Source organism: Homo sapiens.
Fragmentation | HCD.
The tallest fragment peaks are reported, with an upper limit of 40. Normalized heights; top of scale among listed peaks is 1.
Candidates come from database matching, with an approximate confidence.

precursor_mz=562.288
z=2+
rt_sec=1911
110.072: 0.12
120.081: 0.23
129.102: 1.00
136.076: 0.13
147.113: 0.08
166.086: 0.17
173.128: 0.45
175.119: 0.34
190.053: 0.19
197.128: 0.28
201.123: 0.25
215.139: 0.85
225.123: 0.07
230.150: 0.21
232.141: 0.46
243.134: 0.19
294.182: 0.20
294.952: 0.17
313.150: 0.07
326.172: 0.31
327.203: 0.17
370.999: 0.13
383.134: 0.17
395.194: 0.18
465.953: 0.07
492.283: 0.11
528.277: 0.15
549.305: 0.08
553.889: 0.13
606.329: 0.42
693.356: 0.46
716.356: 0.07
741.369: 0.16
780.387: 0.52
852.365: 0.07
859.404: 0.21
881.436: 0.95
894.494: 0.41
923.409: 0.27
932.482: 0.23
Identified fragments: immonium F (120.081); y1 (166.086); a2 (215.139); b2-H2O (225.123); internal-TK (230.150); b2 (243.134); y2 (294.182); internal-GGPT (313.150); b3-H2O (326.172); internal-PTK (327.203); y4 (492.283); y5 (549.305); y6 (606.329); y7 (693.356); y8 (780.387); y9 (881.436)
Top candidate: ELTSSGGPTKF [high]
Mods: none; Molecular formula: C49H78N12O18; Intensity explained: 47%; Bond coverage: 8 of 10; From protein: Nucleoporin SEH1 (SEH1L, Q96EE3); Protein's organism: Homo sapiens; Neutral mass: 1122.561 Da; Residues the ladder does not order: E1-L2, P8-T9